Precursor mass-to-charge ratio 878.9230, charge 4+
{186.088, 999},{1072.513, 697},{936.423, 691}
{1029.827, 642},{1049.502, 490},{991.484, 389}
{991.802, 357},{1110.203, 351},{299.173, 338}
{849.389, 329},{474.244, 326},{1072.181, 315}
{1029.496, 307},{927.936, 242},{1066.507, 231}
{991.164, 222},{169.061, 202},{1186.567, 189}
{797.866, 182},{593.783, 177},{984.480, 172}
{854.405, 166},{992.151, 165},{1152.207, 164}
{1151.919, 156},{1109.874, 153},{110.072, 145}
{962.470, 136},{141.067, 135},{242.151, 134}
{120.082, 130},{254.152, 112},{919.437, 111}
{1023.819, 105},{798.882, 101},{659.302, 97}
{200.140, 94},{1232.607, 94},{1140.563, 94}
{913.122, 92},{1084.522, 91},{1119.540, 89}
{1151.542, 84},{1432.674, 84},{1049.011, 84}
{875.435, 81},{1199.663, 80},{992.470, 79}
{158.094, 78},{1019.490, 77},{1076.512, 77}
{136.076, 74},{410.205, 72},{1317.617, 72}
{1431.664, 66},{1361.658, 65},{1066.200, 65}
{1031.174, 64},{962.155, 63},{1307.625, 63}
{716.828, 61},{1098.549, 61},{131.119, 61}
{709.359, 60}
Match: ANLQDSFARVENAELFLYNMHISPYDQGNR
Posterior probability: 99%
Could also be: none in contention
Modified residues: none
Elemental formula: C154H230N44O49S
Theoretical neutral mass: 3511.6579 Da
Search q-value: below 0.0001
Protein match: SsrA-binding protein (smpB, A0A1M6C5Y5)
Neutral mass: 3511.663 Da
Assigned peaks:
imm. H: 110.072
imm. F: 120.082
imm. Y: 136.076
a2: 158.094
b2-NH3: 169.061
b2: 186.088
int. LQ: 242.151
b3: 299.173
b4-NH3: 410.205
y4: 474.244
y10 2+: 593.783
y11 2+: 659.302
y13 2+: 797.866
y7: 849.389
y14 2+: 854.405
y23 3+: 913.122
y15-NH3 2+: 919.437
y15 2+: 927.936
y8: 936.423
y24 3+: 962.155
y16 2+: 984.480
y25 3+: 991.164
y26 3+: 1029.496
y26 3+ isotope: 1029.827
y17 2+: 1049.011
y9: 1049.502
y27 3+: 1072.181
y27 3+ isotope: 1072.513
y18 2+: 1084.522
b19 2+: 1098.549
y28 3+: 1109.874
y28 3+ isotope: 1110.203
y10: 1186.567
b21 2+: 1232.607
y11: 1317.617
y12: 1431.664
y12 isotope: 1432.674

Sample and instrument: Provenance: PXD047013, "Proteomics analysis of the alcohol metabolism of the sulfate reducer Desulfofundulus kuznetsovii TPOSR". organism=Desulfofundulus sp. TPOSR. Recorded for this sample: strain: TPOSR (DSM 110707); genome: GCF_011393055.1; material: cells; treatment: lactate (20 mM) as electron donor; time: mid-exponential phase. For digestion, trypsin was used. These are HCD spectra acquired on Orbitrap Exploris 480.